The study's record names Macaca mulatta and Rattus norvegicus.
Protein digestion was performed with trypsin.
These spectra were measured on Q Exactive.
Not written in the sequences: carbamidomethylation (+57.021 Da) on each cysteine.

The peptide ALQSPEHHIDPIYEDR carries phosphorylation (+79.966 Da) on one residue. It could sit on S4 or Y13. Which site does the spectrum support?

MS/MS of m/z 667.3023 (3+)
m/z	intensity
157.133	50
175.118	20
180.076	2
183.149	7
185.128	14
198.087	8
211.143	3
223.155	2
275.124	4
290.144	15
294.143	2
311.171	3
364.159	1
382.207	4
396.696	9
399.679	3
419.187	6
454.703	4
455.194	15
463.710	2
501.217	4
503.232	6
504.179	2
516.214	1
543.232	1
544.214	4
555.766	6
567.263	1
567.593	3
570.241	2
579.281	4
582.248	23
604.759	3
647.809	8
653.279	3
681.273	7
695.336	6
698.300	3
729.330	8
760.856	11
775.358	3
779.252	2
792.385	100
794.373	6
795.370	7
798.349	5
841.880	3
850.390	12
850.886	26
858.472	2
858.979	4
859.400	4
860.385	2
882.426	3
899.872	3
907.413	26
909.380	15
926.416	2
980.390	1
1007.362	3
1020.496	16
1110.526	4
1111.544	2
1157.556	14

The signal assigned to y4 at 582.248, y6 at 792.385 and y7 at 907.413 is compatible with S4 and not with Y13. Site assignment: S4 (ALQS(ph)PEHHIDPIYEDR).

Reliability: high
Peak labels: 175.118 y1, 290.144 y2, 419.187 y3, 582.248 y4, 695.336 y5, 792.385 y6, 396.696 y6^2, 907.413 y7, 1020.496 y8, 1157.556 y9, 579.281 y9^2, 647.809 y10^2, 760.856 y12^2, 185.128 b2, 980.390 b8, 604.759 b10^2, 653.279 b11^2, 775.358 y6-NH3, 795.370 y13-H3PO4^2, 859.400 y14-H3PO4^2, 899.872 y14-NH3^2, 382.207 b4-H3PO4, 882.426 b8-H3PO4, 1110.526 b10-H3PO4, 555.766 b10-H3PO4^2, 157.133 a2, 183.149 int PI-CO, 211.143 int PI, 275.124 int HH, 364.159 int PEH, 501.217 int PEHH, 503.232 int HHID, 729.330 int PEHHID